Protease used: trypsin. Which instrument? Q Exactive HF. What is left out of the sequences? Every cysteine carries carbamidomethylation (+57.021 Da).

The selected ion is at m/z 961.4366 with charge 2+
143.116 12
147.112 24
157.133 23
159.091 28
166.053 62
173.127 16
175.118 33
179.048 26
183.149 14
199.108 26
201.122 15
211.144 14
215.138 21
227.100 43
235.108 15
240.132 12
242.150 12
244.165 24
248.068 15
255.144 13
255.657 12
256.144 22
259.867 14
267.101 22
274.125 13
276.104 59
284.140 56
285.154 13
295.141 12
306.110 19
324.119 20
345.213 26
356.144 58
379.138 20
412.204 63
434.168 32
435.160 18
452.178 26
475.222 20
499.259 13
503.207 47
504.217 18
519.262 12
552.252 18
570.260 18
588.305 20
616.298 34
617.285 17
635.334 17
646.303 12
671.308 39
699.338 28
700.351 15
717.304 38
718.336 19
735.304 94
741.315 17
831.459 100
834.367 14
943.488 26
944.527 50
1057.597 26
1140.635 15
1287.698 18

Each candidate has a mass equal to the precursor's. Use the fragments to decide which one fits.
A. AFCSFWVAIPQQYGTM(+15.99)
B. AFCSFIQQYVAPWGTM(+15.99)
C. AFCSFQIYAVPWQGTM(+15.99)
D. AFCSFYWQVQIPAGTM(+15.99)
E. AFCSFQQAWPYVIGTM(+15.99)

AFCSFQIYAVPWQGTM(+15.99), option C. Count of matched b and y ions: 4 for A, 4 for B, 8 for C, 4 for D and 6 for E.

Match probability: 99%
Marked peaks:
159.09: immonium W
166.05: y1
267.10: y2
306.11: y3-H2O
324.12: y3
379.14: b3
434.17: y4-H2O
435.16: y4-NH3
452.18: y4
570.26: internal PWQGT
671.31: y6-CH4SO
717.30: y6-H2O
735.30: y6
741.32: b6
834.37: y7